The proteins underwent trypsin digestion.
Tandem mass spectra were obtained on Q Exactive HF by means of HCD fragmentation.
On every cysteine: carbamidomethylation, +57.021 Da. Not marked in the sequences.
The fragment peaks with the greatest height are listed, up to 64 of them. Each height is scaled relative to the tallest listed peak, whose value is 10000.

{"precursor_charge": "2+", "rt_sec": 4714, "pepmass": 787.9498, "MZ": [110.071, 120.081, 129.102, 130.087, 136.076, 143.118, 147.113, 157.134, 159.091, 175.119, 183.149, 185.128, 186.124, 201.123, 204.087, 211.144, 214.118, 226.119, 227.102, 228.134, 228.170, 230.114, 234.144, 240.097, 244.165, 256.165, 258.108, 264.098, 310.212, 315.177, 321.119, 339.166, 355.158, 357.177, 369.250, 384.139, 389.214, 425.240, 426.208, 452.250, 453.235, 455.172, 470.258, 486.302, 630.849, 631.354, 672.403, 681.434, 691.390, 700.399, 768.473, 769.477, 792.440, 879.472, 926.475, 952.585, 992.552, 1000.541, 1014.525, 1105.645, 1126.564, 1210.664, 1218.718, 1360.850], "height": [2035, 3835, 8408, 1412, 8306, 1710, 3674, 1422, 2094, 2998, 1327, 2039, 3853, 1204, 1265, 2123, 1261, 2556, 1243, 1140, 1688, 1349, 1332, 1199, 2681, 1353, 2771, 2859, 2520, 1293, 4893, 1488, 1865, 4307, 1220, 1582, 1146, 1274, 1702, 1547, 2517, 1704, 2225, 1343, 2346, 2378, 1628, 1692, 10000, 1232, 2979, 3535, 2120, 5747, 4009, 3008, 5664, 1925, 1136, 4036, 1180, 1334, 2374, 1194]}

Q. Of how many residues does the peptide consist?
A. A total of 14 residues.

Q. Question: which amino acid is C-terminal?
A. Arginine, R.

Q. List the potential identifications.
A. {"QEVIIISTPPPPQR": 0.99}

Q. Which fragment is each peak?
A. 691.390 = y6, 879.472 = y8, 992.552 = y9, 357.177 = b3, 1105.645 = y10, 175.119 = y1, 258.108 = b2, 453.235 = b4-NH3, 1218.718 = y11, 470.258 = b4, 792.440 = y7, 452.250 = b4-H2O, 339.166 = b3-H2O, 230.114 = a2, 240.097 = b2-H2O

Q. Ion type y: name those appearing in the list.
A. y1, y6, y7, y8, y9, y10 and y11.

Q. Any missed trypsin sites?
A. No missed cleavages.

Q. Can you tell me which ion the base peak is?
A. The ion observed at m/z 691.390 is y6. It represents the last 6 residues (PPPPQR), charge 1+.